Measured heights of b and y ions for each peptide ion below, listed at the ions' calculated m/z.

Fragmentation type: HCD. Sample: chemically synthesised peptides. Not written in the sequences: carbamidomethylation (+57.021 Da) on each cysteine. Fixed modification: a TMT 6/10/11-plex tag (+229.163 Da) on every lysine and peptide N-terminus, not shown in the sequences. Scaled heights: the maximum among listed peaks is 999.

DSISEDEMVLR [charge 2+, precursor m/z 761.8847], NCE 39
175.119 / 340 "y1+"
288.203 / 60 "y2+"
345.197 / 210 "b1+"
432.229 / 140 "b2+"
518.312 / 90 "y4+"
545.313 / 110 "b3+"
632.345 / 70 "b4+"
647.354 / 270 "y5+"
762.381 / 999 "y6+"
876.415 / 200 "b6+"
978.456 / 70 "y8+"
1005.457 / 220 "b7+"
1091.540 / 40 "y9+"
1136.498 / 120 "b8+"
1178.572 / 150 "y10+"
1235.566 / 60 "b9+"

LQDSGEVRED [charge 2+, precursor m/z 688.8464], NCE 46
134.045 / 110 "y1+"
343.254 / 589 "b1+"
419.188 / 130 "y3+"
471.313 / 340 "b2+"
518.257 / 799 "y4+"
586.340 / 999 "b3+"
673.372 / 300 "b4+"
704.321 / 100 "y6+"
730.393 / 599 "b5+"
791.353 / 939 "y7+"
859.436 / 899 "b6+"
906.380 / 100 "y8+"
958.504 / 180 "b7+"
1034.438 / 110 "y9+"

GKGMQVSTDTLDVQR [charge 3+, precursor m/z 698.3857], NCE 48
175.119 / 999 "y1+"
287.192 / 110 "b1+"
303.178 / 150 "y2+"
322.728 / 40 "b2++"
351.239 / 180 "b3++"
402.246 / 759 "y3+"
416.759 / 270 "b4++"
480.789 / 420 "b5++"
517.273 / 60 "y4+"
530.323 / 90 "b6++"
573.839 / 60 "b7++"
630.357 / 30 "y5+"
644.450 / 20 "b2+"
681.876 / 120 "b9++"
701.471 / 40 "b3+"
731.405 / 140 "y6+"
832.512 / 30 "b4+"
846.432 / 30 "y7+"
947.479 / 10 "y8+"
960.570 / 30 "b5+"
1034.511 / 20 "y9+"

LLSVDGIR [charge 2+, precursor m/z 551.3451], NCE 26
175.119 / 180 "y1+"
288.203 / 10 "y2+"
343.254 / 120 "b1+"
345.224 / 999 "y3+"
456.338 / 70 "b2+"
460.251 / 10 "y4+"
543.370 / 50 "b3+"
559.320 / 10 "y5+"
642.439 / 40 "b4+"
646.352 / 50 "y6+"
757.466 / 729 "b5+"
759.436 / 110 "y7+"
814.487 / 110 "b6+"
927.571 / 80 "b7+"

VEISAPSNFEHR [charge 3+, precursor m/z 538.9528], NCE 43
175.119 / 300 "y1+"
312.178 / 360 "y2+"
329.239 / 260 "b1+"
441.220 / 80 "y3+"
443.712 / 30 "y7++"
458.281 / 999 "b2+"
571.365 / 390 "b3+"
588.289 / 110 "y4+"
658.397 / 490 "b4+"
702.332 / 140 "y5+"
729.434 / 130 "b5+"
789.364 / 280 "y6+"
886.417 / 160 "y7+"

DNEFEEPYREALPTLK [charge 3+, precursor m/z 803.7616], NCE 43
344.234 / 40 "y4++"
345.197 / 639 "b1+"
376.276 / 999 "y1+"
459.240 / 300 "b2+"
489.360 / 410 "y2+"
578.866 / 30 "y8++"
588.283 / 719 "b3+"
590.407 / 220 "y3+"
687.460 / 929 "y4+"
705.330 / 70 "b9++"
708.924 / 200 "y10++"
735.351 / 330 "b4+"
769.852 / 70 "b10++"
773.446 / 50 "y11++"
800.544 / 90 "y5+"
805.370 / 60 "b11++"
861.912 / 20 "b12++"
864.394 / 539 "b5+"
871.581 / 60 "y6+"
911.501 / 40 "y13++"
993.436 / 549 "b6+"
1000.624 / 30 "y7+"
1033.044 / 30 "y15++"
1090.489 / 30 "b7+"
1253.552 / 50 "b8+"

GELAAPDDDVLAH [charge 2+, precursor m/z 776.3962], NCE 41
156.077 / 999 "y1+"
227.114 / 300 "y2+"
287.192 / 50 "b1+"
340.198 / 40 "y3+"
416.234 / 270 "b2+"
529.318 / 260 "b3+"
600.355 / 490 "b4+"
671.393 / 400 "b5+"
883.472 / 30 "b7+"
998.499 / 30 "b8+"
1113.526 / 170 "b9+"
1212.595 / 20 "b10+"

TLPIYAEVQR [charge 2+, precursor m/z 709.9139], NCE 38
175.119 / 430 "y1+"
303.178 / 70 "y2+"
331.218 / 999 "b1+"
402.246 / 330 "y3+"
444.302 / 759 "b2+"
488.267 / 20 "y8++"
531.289 / 50 "y4+"
541.355 / 40 "b3+"
602.326 / 90 "y5+"
654.439 / 410 "b4+"
765.389 / 150 "y6+"
817.502 / 190 "b5+"
878.473 / 70 "y7+"
888.539 / 120 "b6+"
975.526 / 959 "y8+"
1017.582 / 270 "b7+"
1088.610 / 230 "y9+"
1116.650 / 50 "b8+"
1244.709 / 50 "b9+"